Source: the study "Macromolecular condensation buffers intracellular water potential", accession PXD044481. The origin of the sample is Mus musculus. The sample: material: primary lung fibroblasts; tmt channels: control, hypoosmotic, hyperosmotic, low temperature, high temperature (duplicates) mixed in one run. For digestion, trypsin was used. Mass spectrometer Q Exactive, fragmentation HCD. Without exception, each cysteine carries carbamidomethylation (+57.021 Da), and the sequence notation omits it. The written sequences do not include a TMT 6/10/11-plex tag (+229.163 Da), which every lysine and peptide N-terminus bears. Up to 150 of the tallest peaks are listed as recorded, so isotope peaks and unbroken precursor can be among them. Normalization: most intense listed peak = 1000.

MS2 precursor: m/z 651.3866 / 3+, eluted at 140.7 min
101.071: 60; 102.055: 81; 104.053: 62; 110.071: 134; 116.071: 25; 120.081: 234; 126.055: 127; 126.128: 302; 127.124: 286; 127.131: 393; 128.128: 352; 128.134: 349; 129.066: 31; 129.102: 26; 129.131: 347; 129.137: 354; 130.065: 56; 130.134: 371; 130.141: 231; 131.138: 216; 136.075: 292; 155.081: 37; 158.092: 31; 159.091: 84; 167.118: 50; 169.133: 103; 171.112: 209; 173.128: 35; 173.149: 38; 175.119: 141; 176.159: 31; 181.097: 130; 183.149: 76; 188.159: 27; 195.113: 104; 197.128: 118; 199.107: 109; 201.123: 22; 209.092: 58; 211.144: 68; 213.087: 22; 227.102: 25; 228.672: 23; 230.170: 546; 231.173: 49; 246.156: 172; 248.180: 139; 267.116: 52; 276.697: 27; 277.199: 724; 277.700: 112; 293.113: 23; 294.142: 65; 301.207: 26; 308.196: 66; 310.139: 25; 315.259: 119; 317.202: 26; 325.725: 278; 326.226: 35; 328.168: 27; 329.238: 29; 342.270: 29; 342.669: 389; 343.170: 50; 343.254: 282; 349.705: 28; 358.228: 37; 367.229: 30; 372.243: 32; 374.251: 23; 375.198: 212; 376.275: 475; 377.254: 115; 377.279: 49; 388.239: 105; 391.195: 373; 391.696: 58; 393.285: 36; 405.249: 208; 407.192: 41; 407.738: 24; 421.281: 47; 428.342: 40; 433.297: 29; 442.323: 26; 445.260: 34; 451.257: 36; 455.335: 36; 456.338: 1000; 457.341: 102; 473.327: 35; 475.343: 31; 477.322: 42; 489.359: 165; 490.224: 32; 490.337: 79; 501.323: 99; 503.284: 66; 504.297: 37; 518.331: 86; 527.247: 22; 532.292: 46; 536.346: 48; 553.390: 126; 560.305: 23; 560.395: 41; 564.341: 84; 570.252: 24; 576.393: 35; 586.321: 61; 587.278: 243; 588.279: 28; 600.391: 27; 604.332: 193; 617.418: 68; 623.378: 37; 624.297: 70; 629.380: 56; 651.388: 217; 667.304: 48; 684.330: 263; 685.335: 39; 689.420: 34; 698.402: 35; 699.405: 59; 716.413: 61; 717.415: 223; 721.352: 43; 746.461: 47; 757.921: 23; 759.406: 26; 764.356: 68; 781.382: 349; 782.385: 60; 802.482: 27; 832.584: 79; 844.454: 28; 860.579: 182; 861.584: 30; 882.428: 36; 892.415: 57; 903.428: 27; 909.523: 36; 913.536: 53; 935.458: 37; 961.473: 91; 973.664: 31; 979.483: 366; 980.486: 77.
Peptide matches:
1. ILPPPLIPTPPPDEAR (very high, 99%)
Modifications: only the fixed ones; Theoretical neutral mass: 1951.1345 Da; Intensity explained: 57%; Cleavages seen: 13 of 15; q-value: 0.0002; Source protein: Sorting nexin-15 (Snx15, Q91WE1); Location: 140-155; Measured neutral mass: 1951.138 Da; Order not fixed by the main ion series: P4-L6
Fragment assignments: 175.119 y1, 246.156 y2, 375.198 y3, 490.224 y4, 587.278 y5, 294.142 y5^2, 684.330 y6, 342.669 y6^2, 781.382 y7, 391.195 y7^2, 882.428 y8, 979.483 y9, 343.254 b1, 456.338 b2, 553.390 b3, 860.579 b6, 973.664 b7, 158.092 y1-NH3, 570.252 y5-NH3, 667.304 y6-NH3, 764.356 y7-NH3, 961.473 y9-H2O, 315.259 a1, 428.342 a2, 832.584 a6, 651.388 prec^3, 308.196 int(LPP), 310.139 int(PPD), 405.249 int(LPPP), 407.192 int(PPPD), 421.281 int(PPLI), 518.331 int(PPPLI), 102.055 imm. E, 230.170 whole tag, 126.128 reporter, 127.124 reporter, 127.131 reporter, 128.128 reporter, 128.134 reporter, 129.131 reporter, 129.137 reporter, 130.134 reporter, 130.141 reporter, 131.138 reporter, 231.173 whole tag M+1, 343.170 y6^2 M+1, 391.696 y7^2 M+1, 457.341 b2 M+1, 588.279 y5 M+1, 685.335 y6 M+1, 782.385 y7 M+1, 861.584 b6 M+1, 980.486 y9 M+1
Apparently also in the isolation window: AAMTIPVMYEQLK [z=3] - 372.243 b2, 376.275 y1, 489.359 y2, 503.284 b3, 604.332 b4, 617.418 y3, 717.415 b5, 746.461 y4, 909.523 y5, 913.536 b7